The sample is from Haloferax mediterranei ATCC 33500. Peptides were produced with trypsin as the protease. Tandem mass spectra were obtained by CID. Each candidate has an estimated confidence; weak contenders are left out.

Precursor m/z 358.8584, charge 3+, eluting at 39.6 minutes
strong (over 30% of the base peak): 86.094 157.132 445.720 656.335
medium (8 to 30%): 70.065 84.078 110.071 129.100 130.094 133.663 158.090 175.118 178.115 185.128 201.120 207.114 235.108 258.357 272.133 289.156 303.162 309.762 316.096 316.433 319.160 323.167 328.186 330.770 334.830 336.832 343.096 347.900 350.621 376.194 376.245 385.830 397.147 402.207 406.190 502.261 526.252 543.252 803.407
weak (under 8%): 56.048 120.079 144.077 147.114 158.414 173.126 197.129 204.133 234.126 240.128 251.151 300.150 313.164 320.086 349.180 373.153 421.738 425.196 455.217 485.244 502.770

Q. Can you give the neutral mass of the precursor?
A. 1073.553 Da, calculated as (m/z − 1.00728) × 3.

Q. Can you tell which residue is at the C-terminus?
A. K, that is, lysine.

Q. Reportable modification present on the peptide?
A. Modifications to report: none.

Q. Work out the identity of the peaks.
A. 86.094 (Imm-L/I) | 110.071 (Imm-H) | 120.079 (Imm-F) | 147.114 (y(1)) | 157.132 (a(2)) | 185.128 (b(2)) | 207.114 (internal SF-CO) | 235.108 (internal SF) | 251.151 (internal LH) | 272.133 (y(5) 2+) | 319.160 (y(3)) | 397.147 (internal HSGD) | 402.207 (y(7) 2+) | 406.190 (y(4)) | 445.720 (y(8) 2+) | 502.261 (y(9) 2+) | 543.252 (y(5)) | 656.335 (y(6)) | 803.407 (y(7))

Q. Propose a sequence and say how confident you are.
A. AISFLHSGDK [0.99]